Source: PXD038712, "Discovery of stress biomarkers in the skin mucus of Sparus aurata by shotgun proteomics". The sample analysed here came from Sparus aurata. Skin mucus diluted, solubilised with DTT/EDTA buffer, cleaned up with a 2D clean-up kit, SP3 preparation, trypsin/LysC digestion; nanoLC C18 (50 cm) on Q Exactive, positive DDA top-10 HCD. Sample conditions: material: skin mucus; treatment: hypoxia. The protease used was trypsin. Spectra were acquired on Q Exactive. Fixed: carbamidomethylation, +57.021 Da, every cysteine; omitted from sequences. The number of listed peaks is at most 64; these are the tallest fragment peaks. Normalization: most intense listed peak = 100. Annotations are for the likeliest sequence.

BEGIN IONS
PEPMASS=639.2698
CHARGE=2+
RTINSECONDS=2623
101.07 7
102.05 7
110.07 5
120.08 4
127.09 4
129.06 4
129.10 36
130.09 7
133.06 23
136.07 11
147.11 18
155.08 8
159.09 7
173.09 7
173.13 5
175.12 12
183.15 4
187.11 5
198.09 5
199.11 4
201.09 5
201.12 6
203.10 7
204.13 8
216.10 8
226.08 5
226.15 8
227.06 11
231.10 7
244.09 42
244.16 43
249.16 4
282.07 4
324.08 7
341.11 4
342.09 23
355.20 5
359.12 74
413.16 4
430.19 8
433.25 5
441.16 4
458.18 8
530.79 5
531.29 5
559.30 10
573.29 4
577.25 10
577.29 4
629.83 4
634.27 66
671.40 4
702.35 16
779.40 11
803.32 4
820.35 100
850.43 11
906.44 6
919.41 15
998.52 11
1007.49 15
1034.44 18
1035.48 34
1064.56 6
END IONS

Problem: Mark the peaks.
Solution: 175.12 y1, 577.25 y5, 634.27 y6, 820.35 y7, 919.41 y8, 1034.44 y9, 244.09 b2, 359.12 b3, 458.18 b4, 803.32 y7-NH3, 226.08 b2-H2O, 227.06 b2-NH3, 341.11 b3-H2O, 342.09 b3-NH3, 441.16 b4-NH3, 216.10 a2, 430.19 a4, 101.07 imm. Q, 159.09 imm. W

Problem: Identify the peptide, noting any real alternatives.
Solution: DQDVWGGNCAR 0.99

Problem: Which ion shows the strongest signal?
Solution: You are looking at y7 at m/z 820.35, which corresponds to the last 7 residues (WGGNCAR), charge 1+.

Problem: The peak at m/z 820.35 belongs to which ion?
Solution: m/z 820.35 is assigned as y7, that is, the last 7 residues (WGGNCAR), charge 1+.

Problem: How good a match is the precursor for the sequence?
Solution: Theoretical m/z = 639.2700, thus error = -0.3 ppm.